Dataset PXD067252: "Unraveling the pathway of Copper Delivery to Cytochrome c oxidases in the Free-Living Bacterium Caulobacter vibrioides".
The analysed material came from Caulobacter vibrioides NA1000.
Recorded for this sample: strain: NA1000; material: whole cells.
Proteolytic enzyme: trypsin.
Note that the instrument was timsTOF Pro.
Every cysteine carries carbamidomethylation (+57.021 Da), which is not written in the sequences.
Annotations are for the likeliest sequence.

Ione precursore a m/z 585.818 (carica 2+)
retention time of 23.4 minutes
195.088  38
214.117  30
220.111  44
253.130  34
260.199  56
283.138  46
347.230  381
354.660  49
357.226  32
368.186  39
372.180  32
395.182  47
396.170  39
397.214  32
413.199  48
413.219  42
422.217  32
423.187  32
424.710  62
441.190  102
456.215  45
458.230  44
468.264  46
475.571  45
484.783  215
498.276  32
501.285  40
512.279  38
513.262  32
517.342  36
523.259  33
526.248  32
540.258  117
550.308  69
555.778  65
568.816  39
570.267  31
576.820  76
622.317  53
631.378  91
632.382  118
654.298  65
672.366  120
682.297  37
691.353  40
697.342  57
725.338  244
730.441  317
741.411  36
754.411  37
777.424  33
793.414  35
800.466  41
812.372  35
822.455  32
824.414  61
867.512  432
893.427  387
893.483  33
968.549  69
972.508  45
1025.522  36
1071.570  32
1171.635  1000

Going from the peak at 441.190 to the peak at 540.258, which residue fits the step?
The separation is 99.068, consistent with valine (V) at residue mass 99.068.

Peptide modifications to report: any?
No, nothing to report.

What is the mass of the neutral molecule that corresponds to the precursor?
1169.621 Da, i.e. (m/z − 1.00728) × 2.

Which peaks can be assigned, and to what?
- y2, 260.199
- y3, 347.230
- y5, 517.342
- y6, 631.378
- y7, 730.441
- y8, 867.512
- y9, 968.549
- y9^2+, 484.783
- y10^2+, 550.308
- b4, 441.190
- b5, 540.258
- b6, 654.298
- b7, 725.338
- b8, 824.414
- b9^2+, 456.215
- b4-18, 423.187
- b7-17^2+, 354.660
- b9-18, 893.427
- a4, 413.199
- a7, 697.342
- p-18^2+, 576.820
- HVNA internal, 422.217

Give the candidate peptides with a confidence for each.
  AMTHVNAVSIK - 0.99

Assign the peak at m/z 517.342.
mz=517.342; ion=y5; description=the last 5 residues (AVSIK), charge 1+

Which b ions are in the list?
b4, b5, b6, b7, b8 and b9.

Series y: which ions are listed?
y2, y3, y5, y6, y7, y8, y9 and y10.

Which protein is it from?
M28-family zinc peptidase (CCNA_03205, A0A0H3CE84), residues 120 to 130.